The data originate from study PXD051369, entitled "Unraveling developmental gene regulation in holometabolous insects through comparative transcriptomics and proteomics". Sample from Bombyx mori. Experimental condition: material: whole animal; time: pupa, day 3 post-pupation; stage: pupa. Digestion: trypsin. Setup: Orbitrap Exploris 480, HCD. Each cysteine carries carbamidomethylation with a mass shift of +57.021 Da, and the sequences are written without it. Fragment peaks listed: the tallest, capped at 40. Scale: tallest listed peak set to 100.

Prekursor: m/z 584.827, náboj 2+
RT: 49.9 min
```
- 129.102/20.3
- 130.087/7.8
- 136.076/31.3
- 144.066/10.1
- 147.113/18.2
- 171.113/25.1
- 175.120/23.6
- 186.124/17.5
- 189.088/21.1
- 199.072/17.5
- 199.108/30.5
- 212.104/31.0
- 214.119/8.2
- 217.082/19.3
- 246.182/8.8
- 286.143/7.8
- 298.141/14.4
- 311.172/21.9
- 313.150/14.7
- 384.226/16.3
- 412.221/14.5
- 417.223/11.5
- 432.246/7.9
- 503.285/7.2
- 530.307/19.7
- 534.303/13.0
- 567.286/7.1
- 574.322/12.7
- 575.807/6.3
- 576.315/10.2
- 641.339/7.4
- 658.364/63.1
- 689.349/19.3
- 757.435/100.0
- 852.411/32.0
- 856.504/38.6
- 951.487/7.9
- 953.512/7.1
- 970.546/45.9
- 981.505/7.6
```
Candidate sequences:
1) TPNVVQLNQR | 0.99
Chemical formula: C49H85N17O16
Calculated monoisotopic mass: 1167.6360 Da
Matched intensity: 65%
Backbone bonds with an ion: 8 of 9
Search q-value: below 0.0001
Taxon: Bombyx mori
Measured neutral mass: 1167.639 Da
Residues the ladder does not order: N8-Q9
Ions assigned: a2 = 171.113, y1 = 175.120, int. NV-CO = 186.124, b2 = 199.108, int. PN = 212.104, int. NV = 214.119, int. PNV = 311.172, b3 = 313.150, a4 = 384.226, b4 = 412.221, y3 = 417.223, y4 = 530.307, y9++ = 534.303, p-NH3++ = 576.315, y5-NH3 = 641.339, y5 = 658.364, y6 = 757.435, y7 = 856.504, y8-NH3 = 953.512, y8 = 970.546